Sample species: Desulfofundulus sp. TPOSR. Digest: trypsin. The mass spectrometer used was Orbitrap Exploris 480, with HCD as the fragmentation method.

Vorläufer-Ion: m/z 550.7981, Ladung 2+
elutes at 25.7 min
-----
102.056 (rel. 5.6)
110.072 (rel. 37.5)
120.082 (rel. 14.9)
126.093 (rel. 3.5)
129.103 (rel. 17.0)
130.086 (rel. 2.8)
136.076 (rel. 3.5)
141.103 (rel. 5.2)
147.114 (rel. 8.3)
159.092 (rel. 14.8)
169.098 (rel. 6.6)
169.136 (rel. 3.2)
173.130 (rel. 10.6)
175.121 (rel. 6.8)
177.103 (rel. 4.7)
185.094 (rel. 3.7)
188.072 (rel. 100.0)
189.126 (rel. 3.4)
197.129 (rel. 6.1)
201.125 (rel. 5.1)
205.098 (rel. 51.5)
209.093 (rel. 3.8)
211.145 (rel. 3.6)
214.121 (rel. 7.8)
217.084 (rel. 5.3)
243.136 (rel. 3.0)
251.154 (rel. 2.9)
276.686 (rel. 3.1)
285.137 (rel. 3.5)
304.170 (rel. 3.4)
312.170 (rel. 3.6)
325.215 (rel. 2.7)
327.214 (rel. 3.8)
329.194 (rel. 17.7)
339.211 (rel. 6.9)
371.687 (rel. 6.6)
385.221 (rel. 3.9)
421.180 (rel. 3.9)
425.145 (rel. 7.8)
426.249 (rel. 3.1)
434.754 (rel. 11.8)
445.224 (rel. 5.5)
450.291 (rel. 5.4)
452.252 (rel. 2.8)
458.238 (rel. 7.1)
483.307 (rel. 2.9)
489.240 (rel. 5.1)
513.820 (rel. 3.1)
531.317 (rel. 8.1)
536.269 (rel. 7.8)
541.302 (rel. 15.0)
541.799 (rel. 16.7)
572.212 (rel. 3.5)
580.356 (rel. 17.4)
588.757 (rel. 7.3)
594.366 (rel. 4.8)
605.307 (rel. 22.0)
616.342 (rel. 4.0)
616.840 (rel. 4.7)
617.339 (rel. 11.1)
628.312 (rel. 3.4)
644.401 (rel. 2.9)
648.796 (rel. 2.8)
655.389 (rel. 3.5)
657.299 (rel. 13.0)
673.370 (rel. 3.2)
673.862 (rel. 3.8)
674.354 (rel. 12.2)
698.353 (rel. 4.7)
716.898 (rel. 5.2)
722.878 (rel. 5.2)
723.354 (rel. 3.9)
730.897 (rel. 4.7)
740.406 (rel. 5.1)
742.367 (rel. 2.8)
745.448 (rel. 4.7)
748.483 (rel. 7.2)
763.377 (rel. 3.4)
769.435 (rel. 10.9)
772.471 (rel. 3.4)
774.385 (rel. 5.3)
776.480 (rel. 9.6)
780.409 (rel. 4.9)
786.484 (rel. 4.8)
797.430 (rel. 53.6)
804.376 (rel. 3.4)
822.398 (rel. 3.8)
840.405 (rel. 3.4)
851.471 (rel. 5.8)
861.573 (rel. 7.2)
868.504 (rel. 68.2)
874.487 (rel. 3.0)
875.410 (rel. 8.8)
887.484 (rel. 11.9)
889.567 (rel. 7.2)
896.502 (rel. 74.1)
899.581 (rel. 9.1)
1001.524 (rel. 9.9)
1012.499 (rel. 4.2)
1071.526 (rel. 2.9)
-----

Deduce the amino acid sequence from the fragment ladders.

Precursor at m/z 550.7981 and 2+, hence neutral mass 1099.582 Da.

y ions: C-terminus first, starting mass water plus a proton (19.018):
y1 205.098: +186.080 = W
y2 304.170: +99.072 = V
y4 489.240: +185.070 = a gap (could be A + N, or G + Q, in either order)
y6 774.385: +285.145 = a gap (could be E + R, or V + W, in either order)
y7 887.484: +113.099 = L/I
y8 1001.524: +114.040 = N
Step from the last y ion to MH+: 99.06 = V

b ladder, read from the N-terminal end, beginning with a proton (1.007):
b2 214.121: +213.114 = a gap (could be G + R, or N + V, in either order)
b4 483.307: +269.186 = a gap (could be L/I + R, in either order)
b6 740.406: +257.099 = a gap (could be A + W, or E + Q, in either order)
b7 797.430: +57.024 = G
b8 896.502: +99.072 = V
Taking water and the last b ion from MH+ leaves 186.08 = W

Given the precursor mass, the b ion at 483.307 and the y ion at 774.385 break bonds that are 156.10 apart: R
Given the precursor mass, the b ion at 483.307 and the y ion at 489.240 break bonds that are 129.05 apart: E
Given the precursor mass, the b ion at 740.406 and the y ion at 489.240 break bonds that are 128.05 apart: Q

VNLREQGVW, calculated mass 1099.577 Da, is the peptide that was matched. Note that the steps do not separate L from I.

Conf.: very high
Identified fragments: immonium E 102.056, immonium W 159.092, y1+ 205.098, b2+ 214.121, y2+ 304.170, b4+ 483.307, y4+ 489.240, precursor-H2O++ 541.799, b6+ 740.406, a7+ 769.435, y6+ 774.385, b7-NH3+ 780.409, b7+ 797.430, a8+ 868.504, y7+ 887.484, b8+ 896.502, y8+ 1001.524